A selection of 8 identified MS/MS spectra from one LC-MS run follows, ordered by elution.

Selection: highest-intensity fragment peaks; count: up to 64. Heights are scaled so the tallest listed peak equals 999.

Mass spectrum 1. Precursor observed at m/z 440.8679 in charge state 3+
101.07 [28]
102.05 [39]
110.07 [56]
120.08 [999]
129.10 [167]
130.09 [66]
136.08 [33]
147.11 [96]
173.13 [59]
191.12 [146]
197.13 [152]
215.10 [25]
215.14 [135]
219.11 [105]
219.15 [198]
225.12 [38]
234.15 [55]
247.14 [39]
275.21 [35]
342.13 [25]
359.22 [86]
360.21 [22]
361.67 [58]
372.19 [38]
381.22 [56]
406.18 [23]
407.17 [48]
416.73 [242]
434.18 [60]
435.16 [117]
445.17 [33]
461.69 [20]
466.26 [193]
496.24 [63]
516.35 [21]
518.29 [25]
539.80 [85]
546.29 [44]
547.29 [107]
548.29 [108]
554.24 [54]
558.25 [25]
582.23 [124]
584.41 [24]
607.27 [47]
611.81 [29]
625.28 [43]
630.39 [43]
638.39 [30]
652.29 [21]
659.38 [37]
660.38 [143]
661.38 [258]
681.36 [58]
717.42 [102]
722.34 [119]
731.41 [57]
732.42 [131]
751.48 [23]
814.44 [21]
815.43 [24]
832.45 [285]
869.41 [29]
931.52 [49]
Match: QDAHFPEDFSK (confidence 99%)
Modified residues: none; Mass error: +2.8 ppm
Peak assignments:
101.07 [28] "a1"
102.05 [39] "immonium E"
110.07 [56] "immonium H"
120.08 [999] "immonium F"
129.10 [167] "y1-H2O"
130.09 [66] "y1-NH3"
136.08 [33] "?"
147.11 [96] "y1"
173.13 [59] "?"
191.12 [146] "?"
197.13 [152] "?"
215.10 [25] "?"
215.14 [135] "?"
219.11 [105] "?"
219.15 [198] "?"
225.12 [38] "?"
234.15 [55] "y2"
247.14 [39] "?"
275.21 [35] "?"
342.13 [25] "PED internal"
359.22 [86] "?"
360.21 [22] "?"
361.67 [58] "y6²⁺"
372.19 [38] "?"
381.22 [56] "y3"
406.18 [23] "?"
407.17 [48] "?"
416.73 [242] "?"
434.18 [60] "b4-H2O"
435.16 [117] "b4-NH3"
445.17 [33] "?"
461.69 [20] "b8-H2O²⁺"
466.26 [193] "?"
496.24 [63] "y4"
516.35 [21] "?"
518.29 [25] "?"
539.80 [85] "?"
546.29 [44] "?"
547.29 [107] "?"
548.29 [108] "?"
554.24 [54] "?"
558.25 [25] "?"
582.23 [124] "b5-NH3"
584.41 [24] "?"
607.27 [47] "y5-H2O"
611.81 [29] "?"
625.28 [43] "y5"
630.39 [43] "?"
638.39 [30] "?"
652.29 [21] "?"
659.38 [37] "?"
660.38 [143] "?"
661.38 [258] "?"
681.36 [58] "?"
717.42 [102] "?"
722.34 [119] "y6"
731.41 [57] "?"
732.42 [131] "?"
751.48 [23] "?"
814.44 [21] "?"
815.43 [24] "?"
832.45 [285] "?"
869.41 [29] "y7"
931.52 [49] "?"
Likely interfering peptide: ELFVDSNQLKK/3 at m/z 440.91, with y2 275.21, y4 516.35, y5 630.39, y6 717.42, y7 832.45, y8 931.52

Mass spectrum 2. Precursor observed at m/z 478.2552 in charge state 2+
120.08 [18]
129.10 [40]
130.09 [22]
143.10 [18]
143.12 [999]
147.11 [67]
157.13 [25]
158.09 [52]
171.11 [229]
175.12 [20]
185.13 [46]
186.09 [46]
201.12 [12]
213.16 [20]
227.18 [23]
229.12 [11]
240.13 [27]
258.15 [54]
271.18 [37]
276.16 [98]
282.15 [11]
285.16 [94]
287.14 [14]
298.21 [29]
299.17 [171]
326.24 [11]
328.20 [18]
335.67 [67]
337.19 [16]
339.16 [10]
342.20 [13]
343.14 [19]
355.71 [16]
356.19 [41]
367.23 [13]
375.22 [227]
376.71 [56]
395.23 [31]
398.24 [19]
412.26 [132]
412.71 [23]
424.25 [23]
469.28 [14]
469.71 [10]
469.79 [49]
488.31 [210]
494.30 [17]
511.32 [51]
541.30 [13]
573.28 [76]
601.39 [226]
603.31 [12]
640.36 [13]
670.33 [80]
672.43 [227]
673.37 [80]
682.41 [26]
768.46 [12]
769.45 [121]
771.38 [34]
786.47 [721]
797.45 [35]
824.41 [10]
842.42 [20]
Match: IATPPWDR (confidence 90%)
Modified residues: none; Mass error: +3.7 ppm
Peak assignments:
120.08 [18] "?"
129.10 [40] "?"
130.09 [22] "?"
143.10 [18] "?"
143.12 [999] "?"
147.11 [67] "?"
157.13 [25] "a2"
158.09 [52] "y1-NH3"
171.11 [229] "?"
175.12 [20] "y1"
185.13 [46] "b2"
186.09 [46] "?"
201.12 [12] "?"
213.16 [20] "?"
227.18 [23] "?"
229.12 [11] "?"
240.13 [27] "?"
258.15 [54] "?"
271.18 [37] "?"
276.16 [98] "?"
282.15 [11] "?"
285.16 [94] "?"
287.14 [14] "y4²⁺"
298.21 [29] "?"
299.17 [171] "?"
326.24 [11] "?"
328.20 [18] "?"
335.67 [67] "y5²⁺"
337.19 [16] "?"
339.16 [10] "?"
342.20 [13] "?"
343.14 [19] "?"
355.71 [16] "?"
356.19 [41] "?"
367.23 [13] "?"
375.22 [227] "?"
376.71 [56] "?"
395.23 [31] "?"
398.24 [19] "?"
412.26 [132] "?"
412.71 [23] "y7-H2O²⁺"
424.25 [23] "?"
469.28 [14] "?"
469.71 [10] "?"
469.79 [49] "?"
488.31 [210] "?"
494.30 [17] "?"
511.32 [51] "?"
541.30 [13] "?"
573.28 [76] "y4"
601.39 [226] "?"
603.31 [12] "?"
640.36 [13] "?"
670.33 [80] "y5"
672.43 [227] "?"
673.37 [80] "?"
682.41 [26] "?"
768.46 [12] "?"
769.45 [121] "?"
771.38 [34] "y6"
786.47 [721] "?"
797.45 [35] "?"
824.41 [10] "y7-H2O"
842.42 [20] "y7"
Likely interfering peptide: GINALIVEK/2 at m/z 478.79, with y1 147.11, b2 171.11, y2 276.16, b3 285.16, b4 356.19, y3 375.22, b5 469.28, y4 488.31, y5 601.39, y6 672.43, y7 786.47

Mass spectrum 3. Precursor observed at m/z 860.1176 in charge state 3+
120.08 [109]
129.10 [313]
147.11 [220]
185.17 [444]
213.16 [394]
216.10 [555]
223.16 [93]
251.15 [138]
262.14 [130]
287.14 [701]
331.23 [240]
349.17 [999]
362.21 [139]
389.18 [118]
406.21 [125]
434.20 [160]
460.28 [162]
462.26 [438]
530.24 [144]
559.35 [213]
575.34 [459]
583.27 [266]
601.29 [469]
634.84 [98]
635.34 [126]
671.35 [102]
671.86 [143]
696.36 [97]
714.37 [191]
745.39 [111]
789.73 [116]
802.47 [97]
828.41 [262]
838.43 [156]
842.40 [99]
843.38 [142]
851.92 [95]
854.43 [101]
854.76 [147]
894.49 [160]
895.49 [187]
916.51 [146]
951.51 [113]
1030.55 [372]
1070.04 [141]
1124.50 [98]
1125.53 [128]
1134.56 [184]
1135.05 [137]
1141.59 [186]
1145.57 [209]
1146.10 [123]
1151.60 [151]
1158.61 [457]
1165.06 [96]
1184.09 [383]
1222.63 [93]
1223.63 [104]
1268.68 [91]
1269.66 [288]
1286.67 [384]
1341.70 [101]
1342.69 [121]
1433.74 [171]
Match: VIVESEKVNDDKAAELSFEISQK (confidence 90%)
Modified residues: none; Mass error: +5.3 ppm
Peak assignments:
120.08 [109] "immonium F"
129.10 [313] "y1-H2O"
147.11 [220] "y1"
185.17 [444] "a2"
213.16 [394] "b2"
216.10 [555] "?"
223.16 [93] "?"
251.15 [138] "?"
262.14 [130] "?"
287.14 [701] "?"
331.23 [240] "?"
349.17 [999] "?"
362.21 [139] "y3"
389.18 [118] "?"
406.21 [125] "?"
434.20 [160] "?"
460.28 [162] "?"
462.26 [438] "?"
530.24 [144] "?"
559.35 [213] "?"
575.34 [459] "?"
583.27 [266] "?"
601.29 [469] "?"
634.84 [98] "?"
635.34 [126] "?"
671.35 [102] "?"
671.86 [143] "?"
696.36 [97] "?"
714.37 [191] "b13²⁺"
745.39 [111] "?"
789.73 [116] "?"
802.47 [97] "?"
828.41 [262] "?"
838.43 [156] "y7"
842.40 [99] "?"
843.38 [142] "?"
851.92 [95] "?"
854.43 [101] "precursor-NH3³⁺"
854.76 [147] "?"
894.49 [160] "?"
895.49 [187] "?"
916.51 [146] "?"
951.51 [113] "y8"
1030.55 [372] "?"
1070.04 [141] "?"
1124.50 [98] "?"
1125.53 [128] "?"
1134.56 [184] "y10-NH3"
1135.05 [137] "?"
1141.59 [186] "?"
1145.57 [209] "?"
1146.10 [123] "?"
1151.60 [151] "y10"
1158.61 [457] "?"
1165.06 [96] "?"
1184.09 [383] "?"
1222.63 [93] "y11"
1223.63 [104] "y11 isotope"
1268.68 [91] "?"
1269.66 [288] "?"
1286.67 [384] "?"
1341.70 [101] "?"
1342.69 [121] "?"
1433.74 [171] "?"
Likely interfering peptide: TNAFQQNNNILISDK/2 at m/z 860.44, with b2 216.10, y2 262.14, b3 287.14, y3 349.17, b4 434.20, y4 462.26, y5 575.34, y7 802.47, y8 916.51, y9 1030.55, y10 1158.61, y11 1286.67, y12 1433.74

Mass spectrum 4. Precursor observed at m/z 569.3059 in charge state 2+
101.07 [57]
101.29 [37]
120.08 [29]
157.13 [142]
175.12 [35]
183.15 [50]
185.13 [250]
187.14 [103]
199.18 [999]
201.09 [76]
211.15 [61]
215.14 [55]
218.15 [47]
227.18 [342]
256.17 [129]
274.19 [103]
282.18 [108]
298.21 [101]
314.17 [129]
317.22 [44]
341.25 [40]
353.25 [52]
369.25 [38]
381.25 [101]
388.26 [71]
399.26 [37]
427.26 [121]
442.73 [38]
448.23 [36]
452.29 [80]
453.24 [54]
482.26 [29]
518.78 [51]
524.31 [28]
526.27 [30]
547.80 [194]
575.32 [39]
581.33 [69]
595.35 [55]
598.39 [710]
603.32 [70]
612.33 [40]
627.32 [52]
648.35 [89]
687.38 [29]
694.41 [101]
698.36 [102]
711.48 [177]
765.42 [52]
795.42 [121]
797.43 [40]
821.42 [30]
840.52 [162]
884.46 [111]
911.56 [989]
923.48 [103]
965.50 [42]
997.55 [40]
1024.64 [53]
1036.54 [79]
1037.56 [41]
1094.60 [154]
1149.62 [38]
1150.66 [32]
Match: TLQFSLMAAR (confidence 90%)
Modified residues: none; Mass error: -3.5 ppm
Peak assignments:
101.07 [57] "immonium Q"
101.29 [37] "?"
120.08 [29] "immonium F"
157.13 [142] "?"
175.12 [35] "y1"
183.15 [50] "?"
185.13 [250] "?"
187.14 [103] "a2"
199.18 [999] "?"
201.09 [76] "?"
211.15 [61] "?"
215.14 [55] "b2"
218.15 [47] "?"
227.18 [342] "?"
256.17 [129] "?"
274.19 [103] "?"
282.18 [108] "?"
298.21 [101] "?"
314.17 [129] "?"
317.22 [44] "?"
341.25 [40] "?"
353.25 [52] "?"
369.25 [38] "?"
381.25 [101] "?"
388.26 [71] "?"
399.26 [37] "?"
427.26 [121] "?"
442.73 [38] "?"
448.23 [36] "y4"
452.29 [80] "?"
453.24 [54] "y8-H2O²⁺"
482.26 [29] "?"
518.78 [51] "y9²⁺"
524.31 [28] "?"
526.27 [30] "?"
547.80 [194] "?"
575.32 [39] "?"
581.33 [69] "?"
595.35 [55] "?"
598.39 [710] "?"
603.32 [70] "?"
612.33 [40] "?"
627.32 [52] "?"
648.35 [89] "y6"
687.38 [29] "?"
694.41 [101] "?"
698.36 [102] "?"
711.48 [177] "?"
765.42 [52] "?"
795.42 [121] "y7"
797.43 [40] "?"
821.42 [30] "b7"
840.52 [162] "?"
884.46 [111] "?"
911.56 [989] "?"
923.48 [103] "y8"
965.50 [42] "?"
997.55 [40] "?"
1024.64 [53] "?"
1036.54 [79] "?"
1037.56 [41] "?"
1094.60 [154] "?"
1149.62 [38] "?"
1150.66 [32] "?"
Likely interfering peptide: LIAEIPLAVAK/2 at m/z 569.37, with y2 218.15, b2 227.18, b3 298.21, y3 317.22, y4 388.26, b4 427.26, y6 598.39, y7 711.48, y8 840.52, y9 911.56, y10 1024.64

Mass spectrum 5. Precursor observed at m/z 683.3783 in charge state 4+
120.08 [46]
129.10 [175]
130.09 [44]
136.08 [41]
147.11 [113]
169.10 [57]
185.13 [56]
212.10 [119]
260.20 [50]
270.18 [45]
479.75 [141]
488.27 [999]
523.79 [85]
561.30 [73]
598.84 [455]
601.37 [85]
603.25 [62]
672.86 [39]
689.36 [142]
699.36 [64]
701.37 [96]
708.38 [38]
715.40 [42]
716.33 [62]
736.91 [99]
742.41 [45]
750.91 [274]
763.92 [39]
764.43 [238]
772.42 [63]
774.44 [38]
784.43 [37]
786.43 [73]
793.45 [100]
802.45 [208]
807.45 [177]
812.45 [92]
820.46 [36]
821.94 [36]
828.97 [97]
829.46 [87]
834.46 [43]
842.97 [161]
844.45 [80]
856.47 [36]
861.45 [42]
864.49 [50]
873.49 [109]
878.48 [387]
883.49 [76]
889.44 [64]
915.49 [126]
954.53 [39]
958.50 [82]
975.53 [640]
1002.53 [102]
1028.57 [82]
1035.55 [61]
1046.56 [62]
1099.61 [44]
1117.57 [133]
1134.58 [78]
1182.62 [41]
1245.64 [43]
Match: KIGFDQIAEDKVGVLAAPNYNNLLK (confidence 99%)
Modified residues: none; Mass error: +3.2 ppm
Peak assignments:
120.08 [46] "immonium F"
129.10 [175] "y1-H2O"
130.09 [44] "y1-NH3"
136.08 [41] "immonium Y"
147.11 [113] "y1"
169.10 [57] "AP internal"
185.13 [56] "IA internal"
212.10 [119] "PN internal"
260.20 [50] "y2"
270.18 [45] "GVL internal"
479.75 [141] "y8-NH3²⁺"
488.27 [999] "y8²⁺"
523.79 [85] "y9²⁺"
561.30 [73] "b5"
598.84 [455] "?"
601.37 [85] "y5"
603.25 [62] "PNYNN internal"
672.86 [39] "b12²⁺"
689.36 [142] "b6"
699.36 [64] "?"
701.37 [96] "b13²⁺"
708.38 [38] "?"
715.40 [42] "?"
716.33 [62] "PNYNNL internal"
736.91 [99] "?"
742.41 [45] "?"
750.91 [274] "b14²⁺"
763.92 [39] "?"
764.43 [238] "y6"
772.42 [63] "?"
774.44 [38] "?"
784.43 [37] "?"
786.43 [73] "?"
793.45 [100] "?"
802.45 [208] "b7"
807.45 [177] "b15²⁺"
812.45 [92] "?"
820.46 [36] "?"
821.94 [36] "?"
828.97 [97] "?"
829.46 [87] "?"
834.46 [43] "b16-NH3²⁺"
842.97 [161] "b16²⁺"
844.45 [80] "?"
856.47 [36] "?"
861.45 [42] "y7-NH3"
864.49 [50] "?"
873.49 [109] "b8"
878.48 [387] "y7"
883.49 [76] "?"
889.44 [64] "?"
915.49 [126] "?"
954.53 [39] "?"
958.50 [82] "y8-NH3"
975.53 [640] "y8"
1002.53 [102] "b9"
1028.57 [82] "?"
1035.55 [61] "?"
1046.56 [62] "y9"
1099.61 [44] "?"
1117.57 [133] "?"
1134.58 [78] "?"
1182.62 [41] "?"
1245.64 [43] "b11"

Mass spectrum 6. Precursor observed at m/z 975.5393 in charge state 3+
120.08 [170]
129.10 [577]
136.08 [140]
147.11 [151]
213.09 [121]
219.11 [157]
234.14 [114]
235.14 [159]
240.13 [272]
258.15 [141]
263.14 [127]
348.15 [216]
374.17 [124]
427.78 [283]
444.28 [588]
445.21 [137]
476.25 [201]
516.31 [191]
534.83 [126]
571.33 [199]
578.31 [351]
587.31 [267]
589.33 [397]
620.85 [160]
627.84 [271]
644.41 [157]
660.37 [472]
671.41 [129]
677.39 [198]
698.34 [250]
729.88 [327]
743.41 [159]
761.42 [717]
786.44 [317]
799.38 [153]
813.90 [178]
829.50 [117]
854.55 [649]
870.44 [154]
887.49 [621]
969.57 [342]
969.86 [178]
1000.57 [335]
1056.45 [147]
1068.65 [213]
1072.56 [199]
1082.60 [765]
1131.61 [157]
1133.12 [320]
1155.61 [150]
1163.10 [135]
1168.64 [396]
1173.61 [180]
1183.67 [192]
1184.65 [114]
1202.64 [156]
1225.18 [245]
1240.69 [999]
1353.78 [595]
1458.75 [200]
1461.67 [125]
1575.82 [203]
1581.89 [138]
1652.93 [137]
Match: FAEKLATPDVTVADIIGDVDPIKAANLK (confidence 99%)
Modified residues: none; Mass error: +1.9 ppm
Peak assignments:
120.08 [170] "immonium F"
129.10 [577] "y1-H2O"
136.08 [140] "?"
147.11 [151] "y1"
213.09 [121] "PD internal"
219.11 [157] "b2"
234.14 [114] "?"
235.14 [159] "?"
240.13 [272] "EK-H2O internal"
258.15 [141] "EK internal"
263.14 [127] "?"
348.15 [216] "b3"
374.17 [124] "?"
427.78 [283] "y8²⁺"
444.28 [588] "?"
445.21 [137] "?"
476.25 [201] "b4"
516.31 [191] "y5"
534.83 [126] "y10²⁺"
571.33 [199] "b5-H2O"
578.31 [351] "b11-H2O²⁺"
587.31 [267] "b11²⁺"
589.33 [397] "b5"
620.85 [160] "y12²⁺"
627.84 [271] "b12-H2O²⁺"
644.41 [157] "y6"
660.37 [472] "b6"
671.41 [129] "?"
677.39 [198] "y13²⁺"
698.34 [250] "?"
729.88 [327] "b14²⁺"
743.41 [159] "b7-H2O"
761.42 [717] "b7"
786.44 [317] "?"
799.38 [153] "?"
813.90 [178] "?"
829.50 [117] "?"
854.55 [649] "y8"
870.44 [154] "?"
887.49 [621] "?"
969.57 [342] "y9"
969.86 [178] "precursor-NH3³⁺"
1000.57 [335] "?"
1056.45 [147] "?"
1068.65 [213] "y10"
1072.56 [199] "b10"
1082.60 [765] "y21²⁺"
1131.61 [157] "?"
1133.12 [320] "y22²⁺"
1155.61 [150] "b11-H2O"
1163.10 [135] "?"
1168.64 [396] "y23²⁺"
1173.61 [180] "b11"
1183.67 [192] "y11"
1184.65 [114] "?"
1202.64 [156] "?"
1225.18 [245] "y24²⁺"
1240.69 [999] "y12"
1353.78 [595] "y13"
1458.75 [200] "b14"
1461.67 [125] "?"
1575.82 [203] "?"
1581.89 [138] "y15"
1652.93 [137] "y16"

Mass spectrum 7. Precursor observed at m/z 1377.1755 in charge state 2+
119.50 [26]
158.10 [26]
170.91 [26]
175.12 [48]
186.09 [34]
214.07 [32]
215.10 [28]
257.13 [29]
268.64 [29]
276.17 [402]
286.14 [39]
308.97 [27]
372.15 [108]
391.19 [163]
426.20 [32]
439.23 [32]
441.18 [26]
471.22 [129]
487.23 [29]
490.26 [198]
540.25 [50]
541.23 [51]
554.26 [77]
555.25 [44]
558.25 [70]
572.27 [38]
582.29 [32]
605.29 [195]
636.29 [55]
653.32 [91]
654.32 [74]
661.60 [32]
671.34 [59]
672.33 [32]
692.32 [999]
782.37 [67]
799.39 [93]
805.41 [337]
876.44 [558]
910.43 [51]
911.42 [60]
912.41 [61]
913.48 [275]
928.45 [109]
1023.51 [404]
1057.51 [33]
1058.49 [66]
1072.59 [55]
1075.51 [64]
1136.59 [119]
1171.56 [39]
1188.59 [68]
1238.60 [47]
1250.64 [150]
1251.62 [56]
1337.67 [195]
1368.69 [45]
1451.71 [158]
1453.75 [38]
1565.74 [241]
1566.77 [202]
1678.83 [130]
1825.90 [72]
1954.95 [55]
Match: VDANASLQEFLNNSNLFAISDVDTR (confidence 99%)
Modified residues: none; Mass error: +2.2 ppm
Peak assignments:
119.50 [26] "?"
158.10 [26] "y1-NH3"
170.91 [26] "?"
175.12 [48] "y1"
186.09 [34] "AN internal"
214.07 [32] "?"
215.10 [28] "b2"
257.13 [29] "ANA internal"
268.64 [29] "?"
276.17 [402] "y2"
286.14 [39] "b3"
308.97 [27] "?"
372.15 [108] "DANA internal"
391.19 [163] "y3"
426.20 [32] "?"
439.23 [32] "?"
441.18 [26] "?"
471.22 [129] "b5"
487.23 [29] "?"
490.26 [198] "y4"
540.25 [50] "b6-H2O"
541.23 [51] "b6-NH3"
554.26 [77] "?"
555.25 [44] "?"
558.25 [70] "b6"
572.27 [38] "?"
582.29 [32] "?"
605.29 [195] "y5"
636.29 [55] "?"
653.32 [91] "b7-H2O"
654.32 [74] "b7-NH3"
661.60 [32] "?"
671.34 [59] "b7"
672.33 [32] "?"
692.32 [999] "y6"
782.37 [67] "b8-NH3"
799.39 [93] "b8"
805.41 [337] "y7"
876.44 [558] "y8"
910.43 [51] "b9-H2O"
911.42 [60] "b9-NH3"
912.41 [61] "b9-NH3 isotope"
913.48 [275] "?"
928.45 [109] "b9"
1023.51 [404] "y9"
1057.51 [33] "b10-H2O"
1058.49 [66] "b10-NH3"
1072.59 [55] "?"
1075.51 [64] "b10"
1136.59 [119] "y10"
1171.56 [39] "b11-NH3"
1188.59 [68] "b11"
1238.60 [47] "?"
1250.64 [150] "y11"
1251.62 [56] "?"
1337.67 [195] "y12"
1368.69 [45] "?"
1451.71 [158] "y13"
1453.75 [38] "?"
1565.74 [241] "y14"
1566.77 [202] "?"
1678.83 [130] "y15"
1825.90 [72] "y16"
1954.95 [55] "y17"

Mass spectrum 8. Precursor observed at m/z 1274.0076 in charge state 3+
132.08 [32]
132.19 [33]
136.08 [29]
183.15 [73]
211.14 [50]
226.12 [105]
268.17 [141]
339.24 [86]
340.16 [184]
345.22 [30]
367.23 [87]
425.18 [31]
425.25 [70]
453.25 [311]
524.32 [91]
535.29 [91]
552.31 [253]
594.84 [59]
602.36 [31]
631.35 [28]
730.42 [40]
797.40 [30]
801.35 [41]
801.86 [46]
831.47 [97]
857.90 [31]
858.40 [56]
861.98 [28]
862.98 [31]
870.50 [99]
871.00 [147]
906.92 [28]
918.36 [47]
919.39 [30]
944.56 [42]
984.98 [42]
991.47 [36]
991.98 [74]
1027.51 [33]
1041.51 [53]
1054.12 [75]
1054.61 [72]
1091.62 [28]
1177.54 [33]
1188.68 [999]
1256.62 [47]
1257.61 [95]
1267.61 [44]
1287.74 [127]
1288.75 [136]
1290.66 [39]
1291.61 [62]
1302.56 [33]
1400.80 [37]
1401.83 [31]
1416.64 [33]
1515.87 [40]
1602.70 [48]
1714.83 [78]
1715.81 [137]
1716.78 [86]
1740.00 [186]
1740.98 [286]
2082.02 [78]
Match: YFNPMGAHPSAEIGELPIGVPQNLVPFITQTGVGLR (confidence 90%)
Modified residues: none; Mass error: +5.0 ppm
Peak assignments:
132.08 [32] "?"
132.19 [33] "?"
136.08 [29] "immonium Y"
183.15 [73] "?"
211.14 [50] "?"
226.12 [105] "?"
268.17 [141] "PIG internal"
339.24 [86] "?"
340.16 [184] "PQN internal"
345.22 [30] "y3"
367.23 [87] "PIGV internal"
425.18 [31] "b3"
425.25 [70] "?"
453.25 [311] "PQNL internal"
524.32 [91] "?"
535.29 [91] "?"
552.31 [253] "PQNLV internal"
594.84 [59] "y11²⁺"
602.36 [31] "y6"
631.35 [28] "?"
730.42 [40] "y7"
797.40 [30] "?"
801.35 [41] "b15²⁺"
801.86 [46] "b15²⁺ isotope"
831.47 [97] "y8"
857.90 [31] "b16²⁺"
858.40 [56] "b16²⁺ isotope"
861.98 [28] "y16-NH3²⁺"
862.98 [31] "?"
870.50 [99] "y16²⁺"
871.00 [147] "y16²⁺ isotope"
906.92 [28] "?"
918.36 [47] "?"
919.39 [30] "?"
944.56 [42] "y9"
984.98 [42] "?"
991.47 [36] "b19²⁺"
991.98 [74] "b19²⁺ isotope"
1027.51 [33] "?"
1041.51 [53] "?"
1054.12 [75] "?"
1054.61 [72] "?"
1091.62 [28] "y10"
1177.54 [33] "?"
1188.68 [999] "y11"
1256.62 [47] "?"
1257.61 [95] "?"
1267.61 [44] "?"
1287.74 [127] "y12"
1288.75 [136] "y12 isotope"
1290.66 [39] "?"
1291.61 [62] "?"
1302.56 [33] "b12"
1400.80 [37] "y13"
1401.83 [31] "?"
1416.64 [33] "?"
1515.87 [40] "?"
1602.70 [48] "?"
1714.83 [78] "?"
1715.81 [137] "?"
1716.78 [86] "?"
1740.00 [186] "y16"
1740.98 [286] "?"
2082.02 [78] "?"

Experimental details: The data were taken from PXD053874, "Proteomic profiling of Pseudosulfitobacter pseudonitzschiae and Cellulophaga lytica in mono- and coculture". Organisms in this study: Cellulophaga lytica and Pseudosulfitobacter pseudonitzschiae. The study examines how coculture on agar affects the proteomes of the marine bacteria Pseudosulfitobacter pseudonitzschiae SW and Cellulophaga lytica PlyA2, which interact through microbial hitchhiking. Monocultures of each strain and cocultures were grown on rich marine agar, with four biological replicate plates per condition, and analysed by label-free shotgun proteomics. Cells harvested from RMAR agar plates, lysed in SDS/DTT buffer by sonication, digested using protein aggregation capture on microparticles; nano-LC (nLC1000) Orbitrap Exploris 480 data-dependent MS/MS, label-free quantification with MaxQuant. Experimental condition: material: cells from agar colonies; medium: RMAR agar (1.2% agar). Peptides were produced with trypsin as the protease. Data were collected with HCD fragmentation on Orbitrap Exploris 480.